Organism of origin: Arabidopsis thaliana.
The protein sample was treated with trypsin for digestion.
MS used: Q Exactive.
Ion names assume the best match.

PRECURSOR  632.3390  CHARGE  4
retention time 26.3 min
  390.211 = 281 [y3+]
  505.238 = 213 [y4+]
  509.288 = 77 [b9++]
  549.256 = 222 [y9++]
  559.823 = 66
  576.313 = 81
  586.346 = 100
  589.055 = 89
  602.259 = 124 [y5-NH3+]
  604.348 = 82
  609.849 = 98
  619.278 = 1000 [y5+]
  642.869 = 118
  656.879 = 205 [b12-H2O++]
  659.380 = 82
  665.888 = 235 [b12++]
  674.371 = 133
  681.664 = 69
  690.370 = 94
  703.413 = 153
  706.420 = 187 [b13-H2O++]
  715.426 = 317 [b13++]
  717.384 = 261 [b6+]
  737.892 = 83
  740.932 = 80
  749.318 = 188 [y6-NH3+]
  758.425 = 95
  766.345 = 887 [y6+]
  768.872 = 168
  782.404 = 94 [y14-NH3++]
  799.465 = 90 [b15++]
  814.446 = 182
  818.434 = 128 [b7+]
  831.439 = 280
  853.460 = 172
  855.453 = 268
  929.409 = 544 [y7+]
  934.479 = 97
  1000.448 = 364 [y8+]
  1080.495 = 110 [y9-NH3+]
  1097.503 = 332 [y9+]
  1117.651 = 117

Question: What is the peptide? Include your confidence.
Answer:
- FLNDKVTKAVITVPAYFNDSQR - 99%

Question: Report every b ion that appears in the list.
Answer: b6, b7, b9, b12, b13 and b15.

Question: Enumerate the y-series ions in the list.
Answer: y3, y4, y5, y6, y7, y8 and y9.

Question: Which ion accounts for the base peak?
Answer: The peak at m/z 619.278 is y5+: the last 5 residues (NDSQR), charge 1+.

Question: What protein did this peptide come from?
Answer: Heat shock 70 kDa protein 7, chloroplastic (HSP70-7, Q9LTX9), residues 206 to 227 (shared; other genes: 4).